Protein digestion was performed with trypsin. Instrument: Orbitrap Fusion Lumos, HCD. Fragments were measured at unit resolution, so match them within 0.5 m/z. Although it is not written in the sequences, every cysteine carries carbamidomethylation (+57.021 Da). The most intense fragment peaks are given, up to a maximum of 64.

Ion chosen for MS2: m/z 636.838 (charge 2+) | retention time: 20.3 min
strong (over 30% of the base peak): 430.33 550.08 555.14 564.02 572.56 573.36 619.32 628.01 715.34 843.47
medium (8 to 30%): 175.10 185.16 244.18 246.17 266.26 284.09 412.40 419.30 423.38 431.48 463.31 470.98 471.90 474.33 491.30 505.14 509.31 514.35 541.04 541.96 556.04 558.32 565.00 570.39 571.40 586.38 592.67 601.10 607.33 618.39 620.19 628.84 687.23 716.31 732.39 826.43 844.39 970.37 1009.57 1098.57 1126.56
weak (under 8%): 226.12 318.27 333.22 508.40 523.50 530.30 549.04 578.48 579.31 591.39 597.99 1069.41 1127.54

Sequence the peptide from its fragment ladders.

A precursor at m/z 636.838 with charge 2+ means a neutral mass of 1271.661 Da.

y ions, from the C-terminus, starting at water plus a proton (19.018):
y2 246.17: +227.15 = a gap (could be A + R, or K/Q + V, or L/I + N, in either order)
y3 333.22: +87.05 = S
y4 430.33: +97.11 = P
What is left from the last y ion to MH+: 842.34 = an unread stretch

b series, read from the N-terminus, starting from a proton (1.007):
b 423.38: +422.37 = an unread stretch
b 586.38: +163.00 = Y
b 715.34: +128.96 = E
b 843.47: +128.13 = K/Q
b 1126.56: +283.09 = a gap (could be P + W, in either order)
From the end of the b ladder to the whole peptide (MH+, less water): 128.10 = K/Q

Joining the ladders at b 1126.56 and y 246.17: 99.05 = V

From these steps alone: (422.37 Da)YE(K/Q)PSV(K/Q).

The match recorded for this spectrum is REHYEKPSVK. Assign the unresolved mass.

REH weighs 422.203, for the gap of 422.37.
Peptide mass: 1271.662 Da (calculated).

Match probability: 99%
Matched peaks: 246.17 is y2, 333.22 is y3, 430.33 is y4, 423.38 is b3, 586.38 is b4, 715.34 is b5, 843.47 is b6, 470.98 is b7²⁺, 514.35 is b8²⁺, 1126.56 is b9, 564.02 is b9²⁺, 1098.57 is y9-H2O, 550.08 is y9-H2O²⁺, 826.43 is b6-NH3, 1009.57 is b8-H2O, 558.32 is y5 or a4, 628.01 is prec-H2O²⁺, 431.48 is y4 M+1, 716.31 is b5 M+1, 844.39 is b6 M+1, 1127.54 is b9 M+1